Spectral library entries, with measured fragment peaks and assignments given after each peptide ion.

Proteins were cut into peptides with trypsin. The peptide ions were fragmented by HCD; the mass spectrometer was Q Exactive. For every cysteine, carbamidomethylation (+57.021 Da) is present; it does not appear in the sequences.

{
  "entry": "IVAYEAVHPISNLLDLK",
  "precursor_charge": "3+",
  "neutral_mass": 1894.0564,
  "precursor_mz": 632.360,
  "mz_array": [136.076, 147.113, 159.091, 175.119, 185.165, 207.112, 213.160, 235.106, 260.196, 293.113, 315.167, 345.225, 364.149, 375.228, 435.185, 488.308, 496.322, 506.259, 525.302, 534.256, 557.377, 575.332, 643.324, 648.855, 660.367, 671.319, 753.415, 769.918, 802.466, 863.464, 872.463, 890.468, 915.546, 1012.603, 1082.528, 1131.643, 1132.645, 1149.660, 1195.602, 1423.728],
  "intensity_array": [22, 19, 7, 12, 100, 24, 39, 18, 32, 8, 7, 7, 23, 11, 23, 7, 7, 7, 8, 8, 8, 6, 6, 6, 10, 17, 18, 13, 8, 7, 6, 9, 7, 54, 7, 7, 7, 10, 8, 7],
  "assignment": ["imm(Y)", "y1", "", "", "a2", "int(AY-CO)", "b2", "int(AY)", "y2", "int(YE)", "int(ISN)", "", "int(AYE)", "", "int(AYEA)", "y4", "", "", "int(PISNL)", "", "", "y10++", "", "", "", "", "", "", "y7", "", "", "", "y8", "y9", "", "y10-H2O", "y10-NH3", "y10", "", ""]
}
Match confidence: high

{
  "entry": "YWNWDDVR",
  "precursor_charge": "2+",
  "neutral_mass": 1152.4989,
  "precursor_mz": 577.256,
  "mz_array": [84.045, 84.081, 85.040, 86.097, 99.424, 110.071, 117.102, 120.081, 129.103, 130.065, 132.081, 136.076, 141.066, 147.076, 147.113, 158.093, 159.092, 175.119, 187.087, 191.082, 199.182, 228.134, 239.095, 257.161, 273.134, 274.187, 284.102, 285.010, 299.063, 322.155, 350.151, 355.070, 389.214, 504.246, 546.047, 690.321, 746.137, 787.336, 804.366, 928.462],
  "intensity_array": [9, 13, 12, 86, 7, 8, 8, 30, 12, 14, 10, 100, 6, 7, 7, 9, 39, 37, 13, 93, 7, 13, 8, 6, 7, 98, 9, 14, 9, 39, 12, 16, 12, 6, 7, 12, 8, 17, 42, 7],
  "assignment": ["", "", "", "", "", "", "", "", "", "", "", "imm(Y)", "", "", "", "y1-NH3", "imm(W)", "y1", "", "", "", "", "", "y2-NH3", "", "y2", "", "", "", "a2", "b2", "", "y3", "y4", "", "y5", "", "y6-NH3", "y6", ""]
}
Match confidence: high

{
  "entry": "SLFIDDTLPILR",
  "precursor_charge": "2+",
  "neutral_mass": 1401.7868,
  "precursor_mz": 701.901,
  "mz_array": [101.681, 103.981, 120.081, 136.076, 150.634, 173.129, 175.119, 201.123, 233.165, 242.835, 344.533, 348.192, 353.661, 479.190, 498.341, 551.618, 633.339, 712.473, 942.529, 1042.297, 1055.608, 1193.785, 1202.679],
  "intensity_array": [9, 10, 100, 13, 11, 47, 17, 43, 37, 11, 13, 25, 13, 17, 30, 13, 28, 26, 66, 16, 24, 14, 15],
  "assignment": ["", "", "imm(F)", "", "", "a2", "y1", "b2", "", "", "", "b3", "", "", "y4", "", "", "y6", "y8", "", "y9", "", "y10"]
}
Match confidence: high

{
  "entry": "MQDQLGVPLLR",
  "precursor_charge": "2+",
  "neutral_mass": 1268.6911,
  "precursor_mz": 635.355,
  "mz_array": [89.060, 97.373, 101.071, 104.053, 104.930, 116.429, 120.081, 129.102, 130.065, 134.993, 147.114, 149.074, 152.669, 159.092, 175.119, 183.150, 197.129, 211.144, 243.080, 244.092, 260.106, 272.089, 275.107, 282.181, 313.551, 324.225, 357.175, 375.134, 387.608, 392.158, 481.312, 498.340, 504.278, 654.429, 767.508, 895.569, 906.904, 959.292, 1010.595],
  "intensity_array": [12, 13, 23, 100, 11, 13, 17, 25, 30, 13, 19, 40, 12, 22, 27, 29, 12, 28, 25, 21, 27, 13, 15, 17, 13, 18, 12, 20, 13, 14, 24, 84, 31, 95, 37, 28, 20, 17, 54],
  "assignment": ["", "", "imm(Q)", "imm(M)", "", "", "", "", "", "", "", "", "", "", "y1", "int(PL-CO)", "int(VP)", "int(PL)", "b2-NH3", "int(QD)", "b2", "", "", "", "", "", "int(DQL)", "b3", "", "", "y4-NH3", "y4", "", "y6", "y7", "y8", "", "", "y9"]
}
Match confidence: high

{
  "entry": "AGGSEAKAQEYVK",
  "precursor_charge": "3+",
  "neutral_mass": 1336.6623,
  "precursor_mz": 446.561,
  "mz_array": [101.071, 102.055, 110.072, 120.081, 127.050, 129.066, 129.102, 130.086, 136.076, 147.113, 149.045, 167.056, 168.056, 200.139, 202.082, 207.113, 213.123, 217.081, 225.043, 246.181, 256.092, 313.114, 329.145, 341.019, 342.019, 349.187, 359.028, 360.029, 361.026, 409.243, 468.760, 524.277, 538.286, 633.816, 666.346, 737.383, 858.397, 865.478, 936.516, 1021.443],
  "intensity_array": [27, 16, 7, 22, 6, 35, 69, 31, 52, 42, 15, 20, 8, 8, 7, 10, 7, 6, 7, 14, 6, 7, 7, 6, 13, 6, 36, 100, 42, 7, 10, 8, 7, 8, 6, 32, 9, 13, 9, 6],
  "assignment": ["a2", "imm(E)", "", "", "", "b2", "y1-H2O", "y1-NH3", "imm(Y)", "y1", "", "", "", "int(AK)", "int(GGS)", "", "", "int(SE)", "", "y2", "", "", "int(AQE)", "", "", "", "", "", "", "y3", "y8++", "y9-H2O++", "y4", "y12++", "y5", "y6", "", "y7", "y8", ""]
}
Match confidence: high